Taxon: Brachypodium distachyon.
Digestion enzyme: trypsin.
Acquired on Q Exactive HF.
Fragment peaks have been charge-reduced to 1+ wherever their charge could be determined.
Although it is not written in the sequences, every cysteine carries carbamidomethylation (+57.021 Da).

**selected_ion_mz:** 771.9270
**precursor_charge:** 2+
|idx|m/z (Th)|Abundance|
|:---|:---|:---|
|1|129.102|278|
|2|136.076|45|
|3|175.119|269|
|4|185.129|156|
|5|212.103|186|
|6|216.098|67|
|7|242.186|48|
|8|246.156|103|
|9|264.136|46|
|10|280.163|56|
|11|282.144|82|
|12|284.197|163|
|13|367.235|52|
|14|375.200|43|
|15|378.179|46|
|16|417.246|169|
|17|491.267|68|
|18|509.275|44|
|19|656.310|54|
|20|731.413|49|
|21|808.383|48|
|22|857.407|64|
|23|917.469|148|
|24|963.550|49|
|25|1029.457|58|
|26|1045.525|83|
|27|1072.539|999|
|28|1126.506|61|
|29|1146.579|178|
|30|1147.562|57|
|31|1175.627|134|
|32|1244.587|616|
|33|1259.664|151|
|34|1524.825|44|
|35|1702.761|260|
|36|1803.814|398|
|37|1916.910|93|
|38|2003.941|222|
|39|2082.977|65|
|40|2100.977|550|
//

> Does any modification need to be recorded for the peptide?
No, none to report.

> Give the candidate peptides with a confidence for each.
- IAVLTQGEKIDEAR | 99%

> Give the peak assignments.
[(175.119, "y1"), (246.156, "y2"), (375.200, "y3"), (731.413, "y6"), (917.469, "y8"), (1045.525, "y9"), (1146.579, "y10"), (1259.664, "y11"), (185.129, "b2"), (284.197, "b3")]

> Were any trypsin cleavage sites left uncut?
Cleavage did not occur after K9; the total is 1.

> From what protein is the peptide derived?
Ribosomal protein (LOC100842737, I1HJY8), residues 187 to 200.

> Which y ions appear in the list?
y1, y2, y3, y6, y8, y9, y10 and y11.

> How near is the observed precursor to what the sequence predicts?
theoretical_mz=771.9279; error=-1.2 ppm.